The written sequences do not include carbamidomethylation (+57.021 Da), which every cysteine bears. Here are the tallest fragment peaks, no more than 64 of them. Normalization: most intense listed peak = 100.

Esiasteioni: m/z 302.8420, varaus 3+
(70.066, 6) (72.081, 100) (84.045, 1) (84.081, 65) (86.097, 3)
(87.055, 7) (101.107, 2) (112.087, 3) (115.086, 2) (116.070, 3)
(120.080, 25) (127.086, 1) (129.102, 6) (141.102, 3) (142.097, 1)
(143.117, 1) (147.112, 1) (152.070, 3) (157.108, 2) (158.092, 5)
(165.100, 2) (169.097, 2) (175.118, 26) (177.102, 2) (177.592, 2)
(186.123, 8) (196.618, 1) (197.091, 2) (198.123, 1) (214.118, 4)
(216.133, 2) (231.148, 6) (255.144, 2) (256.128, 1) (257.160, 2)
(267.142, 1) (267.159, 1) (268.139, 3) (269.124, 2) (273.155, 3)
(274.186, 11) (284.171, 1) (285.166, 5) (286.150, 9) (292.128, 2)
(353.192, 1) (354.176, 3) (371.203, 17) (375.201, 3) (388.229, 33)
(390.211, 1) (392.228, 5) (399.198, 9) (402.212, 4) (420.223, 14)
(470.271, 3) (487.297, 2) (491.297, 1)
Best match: KSGFVNVR, 99%
Elemental formula: C40H67N13O11
Calculated mass: 905.5083 Da
Error: -4.5 ppm
Matched intensity: 80%
Backbone bonds with an ion: 6 of 7
Protein: Titin (Ttn, A2ASS6)
Species: Mus musculus
Order taken from the database: K1-S2
Peak identities: 175.12 y1 +R | 274.19 y2 +V | 388.23 y3 +N | 487.30 y4 +V | 216.13 b2 +KS | 273.16 b3 +G | 420.22 b4 +F | 157.11 y1-H2O | 158.09 y1-NH3 | 257.16 y2-NH3 | 371.20 y3-NH3 | 470.27 y4-NH3 | 198.12 b2-H2O | 255.14 b3-H2O | 256.13 b3-NH3 | 402.21 b4-H2O | 101.11 a1 | 392.23 a4 | 186.12 internal VN-CO | 214.12 internal VN | 292.13 internal SGF | 72.08 Imm-V | 84.08 Imm-K-NH3 | 87.06 Imm-N | 112.09 Imm-R-NH3 | 120.08 Imm-F

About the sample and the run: The specimen is from Mus musculus. Recorded for this sample: genotype: wild type; treatment: anti-MCCA antibody pull-down. Enzymatic digestion was performed using trypsin. Spectra were acquired by HCD fragmentation; the instrument was Q Exactive.